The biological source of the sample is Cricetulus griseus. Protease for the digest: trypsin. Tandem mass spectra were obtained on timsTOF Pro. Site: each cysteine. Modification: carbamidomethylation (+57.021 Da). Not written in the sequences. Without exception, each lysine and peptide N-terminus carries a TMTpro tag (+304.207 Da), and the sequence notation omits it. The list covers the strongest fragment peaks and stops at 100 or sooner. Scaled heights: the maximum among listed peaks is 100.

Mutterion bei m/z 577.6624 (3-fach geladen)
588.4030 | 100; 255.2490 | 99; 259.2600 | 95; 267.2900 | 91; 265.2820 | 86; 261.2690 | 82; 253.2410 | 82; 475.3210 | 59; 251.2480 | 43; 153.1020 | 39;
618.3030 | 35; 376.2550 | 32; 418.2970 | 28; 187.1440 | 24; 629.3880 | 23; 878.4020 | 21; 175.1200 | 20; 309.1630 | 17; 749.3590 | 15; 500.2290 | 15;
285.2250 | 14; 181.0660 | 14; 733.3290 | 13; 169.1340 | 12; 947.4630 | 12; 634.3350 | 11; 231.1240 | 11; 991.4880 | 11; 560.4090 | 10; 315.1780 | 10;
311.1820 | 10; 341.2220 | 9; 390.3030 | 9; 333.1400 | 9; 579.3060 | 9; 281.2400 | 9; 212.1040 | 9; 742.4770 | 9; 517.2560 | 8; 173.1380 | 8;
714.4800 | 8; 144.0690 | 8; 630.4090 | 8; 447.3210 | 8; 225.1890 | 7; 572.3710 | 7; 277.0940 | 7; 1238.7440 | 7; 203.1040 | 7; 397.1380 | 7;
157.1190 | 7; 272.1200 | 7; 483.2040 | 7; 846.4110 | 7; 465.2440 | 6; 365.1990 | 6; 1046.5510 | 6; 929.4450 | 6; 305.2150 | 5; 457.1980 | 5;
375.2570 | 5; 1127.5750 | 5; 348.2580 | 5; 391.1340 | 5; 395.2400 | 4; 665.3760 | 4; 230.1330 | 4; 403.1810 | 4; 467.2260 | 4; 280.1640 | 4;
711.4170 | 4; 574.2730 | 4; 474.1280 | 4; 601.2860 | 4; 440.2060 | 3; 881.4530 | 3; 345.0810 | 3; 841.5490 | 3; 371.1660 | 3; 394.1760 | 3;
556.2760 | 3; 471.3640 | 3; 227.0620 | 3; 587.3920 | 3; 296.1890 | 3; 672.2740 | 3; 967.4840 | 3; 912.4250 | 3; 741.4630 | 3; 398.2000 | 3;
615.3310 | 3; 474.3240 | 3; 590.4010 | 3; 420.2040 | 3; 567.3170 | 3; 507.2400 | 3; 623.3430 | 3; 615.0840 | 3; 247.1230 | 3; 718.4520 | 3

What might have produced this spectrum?
AVLPVTLDTPMNR
Match confidence: 0.99

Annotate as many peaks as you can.
175.1200,y1
305.2150,whole tag
348.2580,a1
376.2550,b1
403.1810,y3-NH3
420.2040,y3
447.3210,a2
475.3210,b2
500.2290,y4-NH3
517.2560,y4
560.4090,a3
588.4030,b3
601.2860,y5-NH3
618.3030,y5
733.3290,y6
846.4110,y7
929.4450,y8-H2O
947.4630,y8

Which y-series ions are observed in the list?
y1, y3, y4, y5, y6, y7 and y8.

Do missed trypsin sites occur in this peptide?
There are none.

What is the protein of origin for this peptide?
Dihydropteridine reductase (Qdpr, G3HR10), residues 176 to 188.